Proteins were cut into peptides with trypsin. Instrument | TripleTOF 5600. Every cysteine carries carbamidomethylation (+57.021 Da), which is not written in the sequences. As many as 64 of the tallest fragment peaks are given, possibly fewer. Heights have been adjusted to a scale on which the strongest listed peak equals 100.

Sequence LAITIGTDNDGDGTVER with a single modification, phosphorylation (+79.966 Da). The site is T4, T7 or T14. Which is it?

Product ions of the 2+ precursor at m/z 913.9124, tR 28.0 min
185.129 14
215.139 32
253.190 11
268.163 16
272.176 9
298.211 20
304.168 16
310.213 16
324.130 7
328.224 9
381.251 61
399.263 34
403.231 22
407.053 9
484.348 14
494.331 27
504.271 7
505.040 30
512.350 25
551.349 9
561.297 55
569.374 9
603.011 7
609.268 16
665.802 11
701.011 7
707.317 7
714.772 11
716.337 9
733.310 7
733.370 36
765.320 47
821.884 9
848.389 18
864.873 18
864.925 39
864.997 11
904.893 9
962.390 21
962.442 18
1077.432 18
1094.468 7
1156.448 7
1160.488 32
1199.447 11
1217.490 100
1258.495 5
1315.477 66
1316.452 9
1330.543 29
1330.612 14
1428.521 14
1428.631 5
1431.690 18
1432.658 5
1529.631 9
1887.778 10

The signal assigned to b4+ at 399.263, b5+ at 512.350 and y12+ at 1315.477 is compatible with T7 and not with T4. The ion evidence from y5+ at 561.297, y8+ at 848.389 and y10+ at 1077.432 matches a modified T7 and not a modification on T14. It is on T7, making the peptide LAITIGT(ph)DNDGDGTVER.

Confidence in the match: 0.99
Fragment matches: [(185.129, "b2+"), (215.139, "int(IT)"), (298.211, "b3+"), (310.213, "int(ITI-H2O)"), (328.224, "int(ITI)"), (381.251, "b4-H2O+"), (399.263, "b4+"), (403.231, "y3+"), (484.348, "a5+"), (494.331, "b5-H2O+"), (504.271, "y4+"), (512.350, "b5+"), (551.349, "b6-H2O+"), (561.297, "y5+"), (569.374, "b6+"), (665.802, "y13-H3PO4++"), (714.772, "y13++"), (765.320, "y14++"), (848.389, "y8+"), (864.925, "parent-H3PO4++"), (904.893, "parent-H2O++"), (962.442, "b9-NH3+"), (1077.432, "y10+"), (1094.468, "b10+"), (1160.488, "y11-H3PO4+"), (1217.490, "y12-H3PO4+"), (1315.477, "y12+"), (1330.612, "y13-H3PO4+"), (1529.631, "y14+")]